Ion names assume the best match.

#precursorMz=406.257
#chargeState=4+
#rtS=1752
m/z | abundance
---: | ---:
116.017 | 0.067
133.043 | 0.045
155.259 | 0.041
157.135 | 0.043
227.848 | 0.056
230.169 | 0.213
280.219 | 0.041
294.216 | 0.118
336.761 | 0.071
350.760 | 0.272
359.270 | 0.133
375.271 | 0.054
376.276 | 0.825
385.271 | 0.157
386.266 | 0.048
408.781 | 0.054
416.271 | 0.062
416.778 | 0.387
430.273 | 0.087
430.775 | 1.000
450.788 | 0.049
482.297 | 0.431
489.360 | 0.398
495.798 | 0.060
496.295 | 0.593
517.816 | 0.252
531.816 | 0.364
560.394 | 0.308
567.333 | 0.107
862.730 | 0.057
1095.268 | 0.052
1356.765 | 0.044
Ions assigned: y1 +K[TMT6plex] 376.276, y2 +L 489.360, y3 +A 560.394, b1^2 +[TMT6plex]-K[TMT6plex] 294.216, b2^2 +L 350.760, b3^2 +C[Carbamidomethyl] 430.775, b4^2 +M 496.295, b5^2 +A 531.816, b6^2 +A 567.333, immonium C(cam) 133.043, cleaved tag 230.169
Proposed peptide: [TMT6plex]-K[TMT6plex]LC[Carbamidomethyl]MAALK[TMT6plex]
Estimated confidence: 99%
Next best: none found
PTMs: a TMT 6/10/11-plex tag on the N-terminus, a TMT 6/10/11-plex tag on K1, carbamidomethylation on C3 and a TMT 6/10/11-plex tag on K8
Elemental formula: C64[13C]12H135N14[15N]3O16S2
Bonds covered: 7 of 7
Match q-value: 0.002
Observed mass: 1620.999 Da
Order taken from the database: none

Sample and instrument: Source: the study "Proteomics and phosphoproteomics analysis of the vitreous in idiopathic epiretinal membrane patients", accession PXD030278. Material from Homo sapiens was analysed. Experimental condition: material: vitreous humor. Protein digestion was performed with trypsin. Note that the data were acquired on Orbitrap Exploris 480 with HCD fragmentation.